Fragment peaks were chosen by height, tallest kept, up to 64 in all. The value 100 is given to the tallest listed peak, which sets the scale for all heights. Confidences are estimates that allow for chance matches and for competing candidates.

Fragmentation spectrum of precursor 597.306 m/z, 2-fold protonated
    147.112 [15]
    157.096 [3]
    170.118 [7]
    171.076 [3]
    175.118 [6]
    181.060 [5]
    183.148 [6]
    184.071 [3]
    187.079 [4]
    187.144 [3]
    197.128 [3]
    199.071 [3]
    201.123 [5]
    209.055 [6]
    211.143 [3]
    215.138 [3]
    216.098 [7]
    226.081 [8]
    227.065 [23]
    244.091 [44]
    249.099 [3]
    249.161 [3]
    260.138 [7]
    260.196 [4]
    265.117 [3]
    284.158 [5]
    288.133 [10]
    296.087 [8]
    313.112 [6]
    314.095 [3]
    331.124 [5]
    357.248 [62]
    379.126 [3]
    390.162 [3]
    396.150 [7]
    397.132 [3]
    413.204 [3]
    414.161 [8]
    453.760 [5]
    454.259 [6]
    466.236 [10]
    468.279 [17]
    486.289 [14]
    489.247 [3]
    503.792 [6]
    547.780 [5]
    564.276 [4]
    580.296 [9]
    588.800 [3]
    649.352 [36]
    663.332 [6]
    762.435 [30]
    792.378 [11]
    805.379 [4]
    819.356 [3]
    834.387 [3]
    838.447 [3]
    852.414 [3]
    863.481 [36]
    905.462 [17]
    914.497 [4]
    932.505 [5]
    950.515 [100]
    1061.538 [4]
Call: DQSTLYEPIK [99%]
Modifications: none
Formula: C53H84N12O19
Share of listed intensity explained: 68%
Bond coverage: 8 of 9
Measured neutral mass: 1192.597 Da
Residues whose order the peaks leave open: D1-Q2
Interpreted peaks: 950.515: y8, 357.248: y3, 244.091: b2, 863.481: y7, 649.352: y5, 762.435: y6, 227.065: b2-17, 468.279: y4-18, 147.112: y1, 486.289: y4, 226.081: b2-18, 414.161: b4-18, 216.098: a2, 313.112: b3-18, 183.148: int PI-28, 932.505: y8-18, 331.124: b3, 1061.538: y9-17, 260.196: y2, 215.138: int TL, 390.162: int YEP, 187.144: int TL-28, 314.095: b3-17, 197.128: int TL-18, 211.143: int PI

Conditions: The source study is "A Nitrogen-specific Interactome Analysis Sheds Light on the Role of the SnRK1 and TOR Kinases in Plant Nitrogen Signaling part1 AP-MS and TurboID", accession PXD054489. Sample from Arabidopsis thaliana. The study maps nitrogen-dependent interactomes of the SnRK1 and TOR kinase complexes in Arabidopsis PSB-D cell suspension cultures. Bait fusions were analysed by GSrhino affinity purification or TurboID proximity labeling, in triplicate, under 48 h nitrogen starvation or after 1 mM KNO3 repletion (15 min or 1 h), with wild-type or GFP-TurboID negative controls. The sample: strain: PSB-D cell culture; material: cell suspension culture cells. Digestion enzyme: trypsin. Instrument used: Q Exactive.